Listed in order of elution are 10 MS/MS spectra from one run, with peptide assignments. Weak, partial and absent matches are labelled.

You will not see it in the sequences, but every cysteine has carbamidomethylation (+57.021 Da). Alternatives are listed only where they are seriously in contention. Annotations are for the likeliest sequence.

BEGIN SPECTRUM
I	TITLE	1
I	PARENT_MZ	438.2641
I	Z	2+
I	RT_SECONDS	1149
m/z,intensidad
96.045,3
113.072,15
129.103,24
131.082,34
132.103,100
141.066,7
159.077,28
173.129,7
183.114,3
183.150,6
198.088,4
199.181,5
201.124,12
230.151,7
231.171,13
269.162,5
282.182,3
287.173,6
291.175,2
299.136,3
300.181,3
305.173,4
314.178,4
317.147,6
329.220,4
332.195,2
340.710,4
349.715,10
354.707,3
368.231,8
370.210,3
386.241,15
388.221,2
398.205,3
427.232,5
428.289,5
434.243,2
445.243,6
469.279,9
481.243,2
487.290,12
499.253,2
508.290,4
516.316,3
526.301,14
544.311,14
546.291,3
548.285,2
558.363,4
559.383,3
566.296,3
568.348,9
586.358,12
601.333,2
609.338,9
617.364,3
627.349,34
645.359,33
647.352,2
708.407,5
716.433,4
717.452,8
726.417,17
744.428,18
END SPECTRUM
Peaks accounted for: 132.103 [y1], 231.171 [y2], 559.383 [y5], 717.452 [y7], 159.077 [b2], 317.147 [b4], 445.243 [b5], 544.311 [b6], 645.359 [b7], 744.428 [b8], 141.066 [b2-H2O], 198.088 [b3-H2O], 299.136 [b4-H2O], 427.232 [b5-H2O], 526.301 [b6-H2O], 627.349 [b7-H2O], 314.178 [b7-H2O++], 726.417 [b8-H2O], 131.082 [a2], 516.316 [a6], 617.364 [a7], 716.433 [a8], 173.129 [int. VT-CO], 183.114 [int. VT-H2O], 201.124 [int. VT], 230.151 [int. TK], 269.162 [int. GTK-H2O], 287.173 [int. GTK], 329.220 [int. TKV], 386.241 [int. GTKV], 388.221 [int. TGTK], 428.289 [int. KVTV]
Assignment: GTGTKVTVL (99%)
Intensity explained: 70% | Observed mass: 874.514 Da

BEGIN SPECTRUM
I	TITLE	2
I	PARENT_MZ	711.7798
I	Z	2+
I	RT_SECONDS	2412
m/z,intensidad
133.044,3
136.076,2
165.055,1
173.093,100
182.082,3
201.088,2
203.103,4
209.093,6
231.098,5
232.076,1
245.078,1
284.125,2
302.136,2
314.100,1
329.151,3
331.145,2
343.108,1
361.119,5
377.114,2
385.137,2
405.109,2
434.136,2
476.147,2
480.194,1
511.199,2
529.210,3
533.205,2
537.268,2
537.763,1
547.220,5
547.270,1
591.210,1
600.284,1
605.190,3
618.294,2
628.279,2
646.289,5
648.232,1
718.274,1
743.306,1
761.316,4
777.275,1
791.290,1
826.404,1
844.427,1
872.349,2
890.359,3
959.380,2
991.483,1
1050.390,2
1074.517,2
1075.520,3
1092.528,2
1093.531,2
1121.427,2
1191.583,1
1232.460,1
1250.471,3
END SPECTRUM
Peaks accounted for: 173.093 [y2], 302.136 [y3], 533.205 [y5], 777.275 [y7], 331.145 [b3], 547.220 [b5], 646.289 [b6], 761.316 [b7], 890.359 [b8], 1050.390 [b9], 1121.427 [b10], 1250.471 [b11], 284.125 [y3-H2O], 529.210 [b5-H2O], 628.279 [b6-H2O], 743.306 [b7-H2O], 872.349 [b8-H2O], 1232.460 [b11-H2O], 618.294 [a6], 201.088 [int. AE], 232.076 [int. CA], 245.078 [int. DE], 343.108 [int. ECA-H2O], 361.119 [int. ECA], 377.114 [int. CTD], 405.109 [int. DEC], 434.136 [int. GCTD], 476.147 [int. DECA], 133.044 [imm C(cam)]
Assignment: LGCTDVDECAEPG (90%)
Intensity explained: 74% | Observed mass: 1421.545 Da

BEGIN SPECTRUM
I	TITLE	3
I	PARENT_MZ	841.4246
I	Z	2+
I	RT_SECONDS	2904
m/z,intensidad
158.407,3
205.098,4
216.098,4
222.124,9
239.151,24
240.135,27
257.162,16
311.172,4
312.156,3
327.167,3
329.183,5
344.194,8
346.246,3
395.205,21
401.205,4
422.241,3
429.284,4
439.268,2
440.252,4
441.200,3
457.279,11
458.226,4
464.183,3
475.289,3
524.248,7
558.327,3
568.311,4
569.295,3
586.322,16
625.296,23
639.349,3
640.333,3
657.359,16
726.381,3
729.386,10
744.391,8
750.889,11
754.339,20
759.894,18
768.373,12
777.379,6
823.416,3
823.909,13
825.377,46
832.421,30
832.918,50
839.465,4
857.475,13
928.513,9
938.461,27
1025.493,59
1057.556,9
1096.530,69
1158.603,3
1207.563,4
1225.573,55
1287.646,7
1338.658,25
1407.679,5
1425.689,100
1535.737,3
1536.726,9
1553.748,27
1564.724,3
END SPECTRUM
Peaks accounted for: 395.205 [y3], 524.248 [y4], 625.296 [y5], 754.339 [y6], 825.377 [y7], 938.461 [y8], 1025.493 [y9], 1096.530 [y10], 1225.573 [y11], 1338.658 [y12], 1425.689 [y13], 1553.748 [y14], 777.379 [y14++], 257.162 [b2], 344.194 [b3], 457.279 [b4], 586.322 [b5], 657.359 [b6], 744.391 [b7], 857.475 [b8], 928.513 [b9], 1057.556 [b10], 1158.603 [b11], 1287.646 [b12], 750.889 [b14++], 1207.563 [y11-H2O], 1407.679 [y13-H2O], 1535.737 [y14-H2O], 1536.726 [y14-NH3], 768.373 [y14-H2O++], 239.151 [b2-H2O], 240.135 [b2-NH3], 327.167 [b3-NH3], 439.268 [b4-H2O], 440.252 [b4-NH3], 568.311 [b5-H2O], 569.295 [b5-NH3], 639.349 [b6-H2O], 640.333 [b6-NH3], 726.381 [b7-H2O], 839.465 [b8-H2O], 429.284 [a4], 558.327 [a5], 832.421 [precursor-H2O++], 832.918 [precursor-NH3++], 216.098 [int. QS], 311.172 [int. QSL-H2O], 329.183 [int. QSL], 401.205 [int. SLEA], 458.226 [int. QSLE]
Assignment: KQSLEASLAETEGRY (99%)
Intensity explained: 91% | Source protein: Keratin, type I cytoskeletal 10 (KRT10, P13645) | Observed mass: 1680.835 Da

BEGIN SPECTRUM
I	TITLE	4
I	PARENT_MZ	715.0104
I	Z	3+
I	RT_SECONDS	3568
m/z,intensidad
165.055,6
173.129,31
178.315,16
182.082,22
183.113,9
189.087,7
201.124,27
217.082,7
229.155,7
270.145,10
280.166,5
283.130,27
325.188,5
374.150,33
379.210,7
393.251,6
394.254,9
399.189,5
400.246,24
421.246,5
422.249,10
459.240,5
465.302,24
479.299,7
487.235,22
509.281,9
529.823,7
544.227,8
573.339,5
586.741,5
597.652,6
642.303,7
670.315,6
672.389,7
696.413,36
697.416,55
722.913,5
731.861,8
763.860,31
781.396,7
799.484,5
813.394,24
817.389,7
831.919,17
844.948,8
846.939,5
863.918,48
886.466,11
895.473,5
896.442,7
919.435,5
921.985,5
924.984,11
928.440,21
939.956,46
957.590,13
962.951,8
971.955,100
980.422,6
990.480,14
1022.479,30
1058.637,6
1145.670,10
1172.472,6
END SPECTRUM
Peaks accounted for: 182.082 [y1], 1172.472 [y9], 586.741 [y9++], 763.860 [y12++], 813.394 [y13++], 863.918 [y14++], 928.440 [y15++], 971.955 [y16++], 1022.479 [y17++], 201.124 [b2], 731.861 [y12-CH4SO++], 781.396 [y13-CH4SO++], 831.919 [y14-CH4SO++], 896.442 [y15-CH4SO++], 919.435 [y15-H2O++], 939.956 [y16-CH4SO++], 962.951 [y16-H2O++], 990.480 [y17-CH4SO++], 183.113 [b2-H2O], 270.145 [b3-H2O], 399.189 [b4-H2O], 173.129 [a2], 189.087 [int. TS], 217.082 [int. SE]
Assignment: VTSETVVRVPMM[+15.9949]SREDQY (45%); alternatively VTSETVVRVPM[+15.9949]MSREDQY (45%)
The doubt is over which residue is modified.
Source protein: Plasma serine protease inhibitor (SERPINA5, P05154) | Observed mass: 2142.009 Da

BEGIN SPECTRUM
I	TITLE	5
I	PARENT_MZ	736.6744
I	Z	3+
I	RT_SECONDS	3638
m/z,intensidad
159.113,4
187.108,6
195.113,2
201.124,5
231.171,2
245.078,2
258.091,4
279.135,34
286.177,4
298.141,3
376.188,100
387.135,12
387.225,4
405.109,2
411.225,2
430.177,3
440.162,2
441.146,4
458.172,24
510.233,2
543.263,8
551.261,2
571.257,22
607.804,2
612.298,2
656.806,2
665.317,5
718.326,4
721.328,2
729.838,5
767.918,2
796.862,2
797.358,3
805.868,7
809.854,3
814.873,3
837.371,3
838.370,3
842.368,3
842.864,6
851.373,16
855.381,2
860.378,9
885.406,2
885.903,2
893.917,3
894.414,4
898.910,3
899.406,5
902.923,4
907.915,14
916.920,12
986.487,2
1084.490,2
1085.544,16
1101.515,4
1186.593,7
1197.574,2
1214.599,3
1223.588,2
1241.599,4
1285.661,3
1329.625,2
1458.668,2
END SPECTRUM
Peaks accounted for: 279.135 [y2], 376.188 [y3], 986.487 [b8], 1101.515 [b9], 551.261 [b9++], 1214.599 [b10], 607.804 [b10++], 1329.625 [b11], 665.317 [b11++], 1458.668 [b12], 729.838 [b12++], 809.854 [b13++], 860.378 [b14++], 916.920 [b15++], 1084.490 [b9-NH3], 1197.574 [b10-NH3], 656.806 [b11-NH3++], 721.328 [b12-NH3++], 851.373 [b14-H2O++], 907.915 [b15-H2O++], 195.113 [int. PP], 245.078 [int. DE], 405.109 [int. DEC]
Assignment: QKRGEQCVDIDECTIPPY (99%)
Intensity explained: 53% | Source protein: EGF-containing fibulin-like extracellular matrix protein 1 (EFEMP1, Q12805) | Observed mass: 2207.001 Da

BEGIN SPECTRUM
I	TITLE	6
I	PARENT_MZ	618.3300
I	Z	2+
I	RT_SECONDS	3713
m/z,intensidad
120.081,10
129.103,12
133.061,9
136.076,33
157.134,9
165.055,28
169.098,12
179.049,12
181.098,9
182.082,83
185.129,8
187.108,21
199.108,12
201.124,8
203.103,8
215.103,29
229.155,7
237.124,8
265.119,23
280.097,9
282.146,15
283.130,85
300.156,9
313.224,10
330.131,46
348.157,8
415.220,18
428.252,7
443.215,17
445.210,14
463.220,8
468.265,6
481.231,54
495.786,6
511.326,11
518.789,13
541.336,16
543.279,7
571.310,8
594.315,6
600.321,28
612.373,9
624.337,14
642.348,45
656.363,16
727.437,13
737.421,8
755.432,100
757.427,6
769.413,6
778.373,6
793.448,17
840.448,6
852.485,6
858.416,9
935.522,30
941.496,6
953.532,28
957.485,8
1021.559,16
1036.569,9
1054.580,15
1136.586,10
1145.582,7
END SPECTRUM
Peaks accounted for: 182.082 [y1], 283.130 [y2], 481.231 [y4], 594.315 [y5], 793.448 [y7], 1021.559 [y9], 1136.586 [y10], 215.103 [b2], 330.131 [b3], 443.215 [b4], 571.310 [b5], 642.348 [b6], 755.432 [b7], 852.485 [b8], 953.532 [b9], 1054.580 [b10], 265.119 [y2-H2O], 463.220 [y4-H2O], 624.337 [b6-H2O], 737.421 [b7-H2O], 935.522 [b9-H2O], 468.265 [b9-H2O++], 1036.569 [b10-H2O], 518.789 [b10-H2O++], 187.108 [a2], 415.220 [a4], 727.437 [a7], 157.134 [int. AL-CO], 181.098 [int. PT-H2O], 185.129 [int. AL], 199.108 [int. PT], 203.103 [int. TT], 282.146 [int. PTT-H2O], 300.156 [int. PTT], 313.224 [int. IKA], 428.252 [int. DIKA], 136.076 [imm Y]
Assignment: VDDIKALPTTY (99%)
Intensity explained: 75% | Source protein: Complement component C9 (C9, P02748) | Observed mass: 1234.645 Da

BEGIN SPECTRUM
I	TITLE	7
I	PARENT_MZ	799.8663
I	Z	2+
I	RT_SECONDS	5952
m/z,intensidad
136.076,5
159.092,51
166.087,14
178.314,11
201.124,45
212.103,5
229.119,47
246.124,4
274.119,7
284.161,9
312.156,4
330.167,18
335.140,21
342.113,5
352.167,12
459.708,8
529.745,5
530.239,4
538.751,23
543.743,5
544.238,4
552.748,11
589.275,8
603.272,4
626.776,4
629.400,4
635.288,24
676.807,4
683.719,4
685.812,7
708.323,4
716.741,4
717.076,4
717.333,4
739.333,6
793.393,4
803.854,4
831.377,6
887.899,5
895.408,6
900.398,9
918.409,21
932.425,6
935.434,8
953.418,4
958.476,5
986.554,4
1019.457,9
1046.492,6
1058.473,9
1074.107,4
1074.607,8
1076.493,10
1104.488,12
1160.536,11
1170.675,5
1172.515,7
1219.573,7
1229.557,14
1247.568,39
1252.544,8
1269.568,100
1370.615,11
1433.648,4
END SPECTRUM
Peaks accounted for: 166.087 [y1], 352.167 [y2], 895.408 [y7], 1058.473 [y8], 529.745 [y8++], 1172.515 [y9], 1269.568 [y10], 635.288 [y10++], 1370.615 [y11], 685.812 [y11++], 229.119 [b2], 330.167 [b3], 1046.492 [b9], 1160.536 [b10], 1247.568 [b11], 1433.648 [b12], 717.333 [b12++], 1252.544 [y10-NH3], 626.776 [y10-NH3++], 676.807 [y11-H2O++], 312.156 [b3-H2O], 1229.557 [b11-H2O], 708.323 [b12-H2O++], 201.124 [a2], 1219.573 [a11], 212.103 [int. PN], 246.124 [int. SW-CO], 274.119 [int. SW], 136.076 [imm Y], 159.092 [imm W]
Assignment: DLTPNYRGENSWF (99%)
Intensity explained: 66% | Source protein: Amino acid transporter heavy chain SLC3A2 (SLC3A2, P08195) | Observed mass: 1597.718 Da

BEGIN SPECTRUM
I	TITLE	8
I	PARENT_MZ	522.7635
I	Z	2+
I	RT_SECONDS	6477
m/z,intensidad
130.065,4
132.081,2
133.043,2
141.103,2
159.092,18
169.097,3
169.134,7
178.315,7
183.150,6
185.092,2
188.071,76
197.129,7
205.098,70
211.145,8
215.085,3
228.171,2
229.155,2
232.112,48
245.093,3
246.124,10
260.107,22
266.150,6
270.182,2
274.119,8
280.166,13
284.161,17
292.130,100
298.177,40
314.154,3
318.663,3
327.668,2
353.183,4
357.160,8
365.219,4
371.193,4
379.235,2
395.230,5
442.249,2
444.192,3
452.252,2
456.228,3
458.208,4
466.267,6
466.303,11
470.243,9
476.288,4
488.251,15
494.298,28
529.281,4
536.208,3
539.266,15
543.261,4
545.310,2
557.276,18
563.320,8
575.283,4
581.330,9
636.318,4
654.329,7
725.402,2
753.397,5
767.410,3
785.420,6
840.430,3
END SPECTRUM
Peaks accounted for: 205.098 [y1], 292.130 [y2], 488.251 [y4], 575.283 [y5], 785.420 [y7], 260.107 [b2], 357.160 [b3], 470.243 [b4], 557.276 [b5], 654.329 [b6], 753.397 [b7], 840.430 [b8], 274.119 [y2-H2O], 767.410 [y7-H2O], 539.266 [b5-H2O], 636.318 [b6-H2O], 133.043 [a1], 232.112 [a2], 442.249 [a4], 529.281 [a5], 725.402 [a7], 169.134 [int. VP-CO], 183.150 [int. PL-CO], 185.092 [int. SP], 197.129 [int. VP], 211.145 [int. PL], 266.150 [int. SPV-H2O], 280.166 [int. PLS-H2O], 284.161 [int. SPV], 298.177 [int. PLS], 371.193 [int. SPVS], 395.230 [int. PLSP], 494.298 [int. PLSPV], 581.330 [int. PLSPVS], 159.092 [imm W]
Assignment: CVPLSPVSW (99%)
Intensity explained: 74% | Source protein: Pro-epidermal growth factor (EGF, P01133) | Observed mass: 1043.512 Da

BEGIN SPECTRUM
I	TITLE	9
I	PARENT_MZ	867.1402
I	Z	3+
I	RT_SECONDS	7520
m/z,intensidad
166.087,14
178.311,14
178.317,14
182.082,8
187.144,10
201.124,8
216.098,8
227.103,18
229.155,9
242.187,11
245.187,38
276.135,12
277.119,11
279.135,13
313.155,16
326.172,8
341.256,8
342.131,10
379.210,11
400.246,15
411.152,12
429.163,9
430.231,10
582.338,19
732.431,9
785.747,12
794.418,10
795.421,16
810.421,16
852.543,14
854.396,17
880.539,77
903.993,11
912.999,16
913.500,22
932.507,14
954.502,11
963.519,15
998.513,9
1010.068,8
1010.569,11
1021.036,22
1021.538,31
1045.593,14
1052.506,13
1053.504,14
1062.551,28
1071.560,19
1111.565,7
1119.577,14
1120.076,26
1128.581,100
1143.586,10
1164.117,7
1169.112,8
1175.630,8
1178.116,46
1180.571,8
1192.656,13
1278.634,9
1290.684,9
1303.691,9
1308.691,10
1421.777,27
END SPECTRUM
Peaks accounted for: 245.187 [y2], 242.187 [b2], 341.256 [b3], 732.431 [b6], 932.507 [b8], 1045.593 [b9], 912.999 [b16++], 963.519 [b17++], 1021.036 [b18++], 1071.560 [b19++], 1128.581 [b20++], 1178.116 [b21++], 903.993 [b16-H2O++], 1062.551 [b19-H2O++], 1119.577 [b20-H2O++], 1120.076 [b20-NH3++], 1169.112 [b21-H2O++], 379.210 [int. QIH], 913.500 [b16++ iso1], 1021.538 [b18++ iso1]
Assignment: LKVLYDAEISQIHQSVTDTNVIL (99%)
Intensity explained: 44% | Source protein: Keratin, type II cytoskeletal 2 epidermal (KRT2, P35908) | Observed mass: 2598.399 Da

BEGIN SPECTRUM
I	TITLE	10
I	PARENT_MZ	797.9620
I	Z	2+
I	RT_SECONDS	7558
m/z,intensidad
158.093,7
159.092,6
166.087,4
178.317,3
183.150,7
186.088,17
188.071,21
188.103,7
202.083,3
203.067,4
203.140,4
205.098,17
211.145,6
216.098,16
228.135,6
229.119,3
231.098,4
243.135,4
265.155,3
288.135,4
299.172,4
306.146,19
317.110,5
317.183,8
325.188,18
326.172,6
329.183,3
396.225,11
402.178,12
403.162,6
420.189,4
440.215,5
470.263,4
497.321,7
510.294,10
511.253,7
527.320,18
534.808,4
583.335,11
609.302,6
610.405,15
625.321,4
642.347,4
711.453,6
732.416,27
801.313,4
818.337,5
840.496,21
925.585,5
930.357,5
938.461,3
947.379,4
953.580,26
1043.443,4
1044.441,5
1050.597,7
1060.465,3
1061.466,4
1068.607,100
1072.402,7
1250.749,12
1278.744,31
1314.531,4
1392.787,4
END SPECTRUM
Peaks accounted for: 203.140 [y2], 317.183 [y3], 527.320 [y5], 642.347 [y6], 497.321 [b5], 610.405 [b6], 711.453 [b7], 840.496 [b8], 953.580 [b9], 1068.607 [b10], 534.808 [b10++], 583.335 [b11++], 1278.744 [b12], 1392.787 [b13], 732.416 [b14++], 299.172 [y3-H2O], 510.294 [y5-NH3], 625.321 [y6-NH3], 1050.597 [b10-H2O], 925.585 [a9], 1250.749 [a12], 158.093 [int. NA-CO], 183.150 [int. PI-CO], 186.088 [int. NA], 211.145 [int. PI], 228.135 [int. IN], 229.119 [int. ID], 231.098 [int. TE], 243.135 [int. EI], 325.188 [int. PIN], 326.172 [int. IDP], 396.225 [int. PINA], 440.215 [int. DPIN]
Assignment: GARVIITEIDPINAL (99%)
Intensity explained: 67% | Source protein: Adenosylhomocysteinase (AHCY, P23526) | Observed mass: 1593.909 Da

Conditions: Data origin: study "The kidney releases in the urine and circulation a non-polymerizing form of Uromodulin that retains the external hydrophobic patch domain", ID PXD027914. The sample was taken from Homo sapiens. Recorded for this sample: method: Orbitrap Fusion Lumos, chymotrypsin digest, EThcD. Protease for the digest: chymotrypsin. Fragmented by HCD.